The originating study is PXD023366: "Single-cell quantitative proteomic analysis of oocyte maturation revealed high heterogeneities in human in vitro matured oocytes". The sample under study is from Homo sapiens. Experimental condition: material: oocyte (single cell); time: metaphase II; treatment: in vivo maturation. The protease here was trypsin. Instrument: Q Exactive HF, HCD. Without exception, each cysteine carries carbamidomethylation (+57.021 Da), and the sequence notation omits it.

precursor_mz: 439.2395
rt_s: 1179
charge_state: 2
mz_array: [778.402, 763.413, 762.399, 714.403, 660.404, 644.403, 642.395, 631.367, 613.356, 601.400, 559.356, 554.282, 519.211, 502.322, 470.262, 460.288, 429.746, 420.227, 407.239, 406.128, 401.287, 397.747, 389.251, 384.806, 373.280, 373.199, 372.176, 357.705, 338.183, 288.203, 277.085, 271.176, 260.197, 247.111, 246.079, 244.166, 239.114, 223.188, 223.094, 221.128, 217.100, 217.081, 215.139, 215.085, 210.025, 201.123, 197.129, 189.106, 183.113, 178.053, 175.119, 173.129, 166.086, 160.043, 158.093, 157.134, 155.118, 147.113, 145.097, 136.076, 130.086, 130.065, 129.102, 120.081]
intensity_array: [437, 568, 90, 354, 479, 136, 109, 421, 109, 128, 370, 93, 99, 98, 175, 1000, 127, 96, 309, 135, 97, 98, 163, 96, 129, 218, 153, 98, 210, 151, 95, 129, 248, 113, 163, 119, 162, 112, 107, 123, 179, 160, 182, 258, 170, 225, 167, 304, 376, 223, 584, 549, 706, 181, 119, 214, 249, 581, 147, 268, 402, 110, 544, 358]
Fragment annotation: y1 (147.113), y2 (260.197), y3 (373.280), y4 (502.322), y5 (631.367), y6 (778.402), b2 (247.111), y1-H2O (129.102), y1-NH3 (130.086), y5-H2O (613.356), y6-CH4SO (714.403), b2-CH4SO (183.113), b5-CH4SO (554.282), p-CH4SO++ (407.239)
Best candidate: VM(ox)EELLK
Chance of being right: 99%
Other candidates: none in contention
Modified residues: oxidation on M2
Theoretical neutral mass: 876.4627 Da
Intensity explained: 27%
Backbone bonds with an ion: 6 of 6
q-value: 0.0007
Measured neutral mass: 876.464 Da